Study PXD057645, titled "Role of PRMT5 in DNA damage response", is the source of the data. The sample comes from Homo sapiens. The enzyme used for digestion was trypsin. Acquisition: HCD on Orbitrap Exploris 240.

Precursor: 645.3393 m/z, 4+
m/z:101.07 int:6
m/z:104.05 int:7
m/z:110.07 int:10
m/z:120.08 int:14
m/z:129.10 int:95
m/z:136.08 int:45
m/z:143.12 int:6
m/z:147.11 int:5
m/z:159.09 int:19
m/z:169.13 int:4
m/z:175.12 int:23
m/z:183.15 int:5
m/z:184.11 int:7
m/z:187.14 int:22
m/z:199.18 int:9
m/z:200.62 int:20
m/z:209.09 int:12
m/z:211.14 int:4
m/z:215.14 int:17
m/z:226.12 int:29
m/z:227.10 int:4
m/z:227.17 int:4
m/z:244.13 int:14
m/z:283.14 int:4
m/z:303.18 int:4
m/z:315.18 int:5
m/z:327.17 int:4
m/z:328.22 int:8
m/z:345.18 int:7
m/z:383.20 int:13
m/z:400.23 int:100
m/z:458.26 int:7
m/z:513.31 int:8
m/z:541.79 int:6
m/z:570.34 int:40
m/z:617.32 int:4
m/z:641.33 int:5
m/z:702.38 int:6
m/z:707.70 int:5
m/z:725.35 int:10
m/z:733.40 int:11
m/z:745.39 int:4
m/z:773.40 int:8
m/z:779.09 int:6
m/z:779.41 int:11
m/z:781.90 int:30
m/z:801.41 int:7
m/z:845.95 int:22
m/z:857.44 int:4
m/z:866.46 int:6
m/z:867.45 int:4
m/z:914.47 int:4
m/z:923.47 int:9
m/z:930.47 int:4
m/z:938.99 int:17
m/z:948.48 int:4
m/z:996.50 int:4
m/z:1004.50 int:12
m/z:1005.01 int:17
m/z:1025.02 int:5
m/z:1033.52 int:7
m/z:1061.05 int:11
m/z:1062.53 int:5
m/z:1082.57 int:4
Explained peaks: 175.12 y1 | 303.18 y2 | 400.23 y3 | 200.62 y3++ | 513.31 y4 | 570.34 y5 | 733.40 y6 | 948.48 y8 | 725.35 y12++ | 781.90 y13++ | 845.95 y14++ | 938.99 y15++ | 1004.50 y16++ | 1061.05 y17++ | 707.70 y17+++ | 745.39 y18+++ | 779.09 y19+++ | 244.13 b2 | 345.18 b3 | 458.26 b4 | 702.38 b6 | 866.46 b14++ | 923.47 b15++ | 1005.01 b16++ | 1033.52 b17++ | 383.20 y3-NH3 | 930.47 y8-H2O | 226.12 b2-H2O | 227.10 b2-NH3 | 327.17 b3-H2O | 857.44 b14-H2O++ | 914.47 b15-H2O++ | 996.50 b16-NH3++ | 1025.02 b17-NH3++ | 183.15 int. IP-CO | 187.14 int. TI-CO | 199.18 int. II-CO | 211.14 int. IP | 215.14 int. TI | 227.17 int. II | 315.18 int. WK | 328.22 int. TII | 101.07 Imm-Q | 104.05 Imm-M | 136.08 Imm-Y | 159.09 Imm-W | 779.41 y19+++ iso1
First choice: DKTIIMWKLTRDETNYGIPQR, 0.99
Modifications: none
Molecular formula: C114H184N32O34S
Calculated mass: 2577.3373 Da
Precursor error: -3.6 ppm
Backbone bonds with an ion: 16 of 20
Protein's organism: Homo sapiens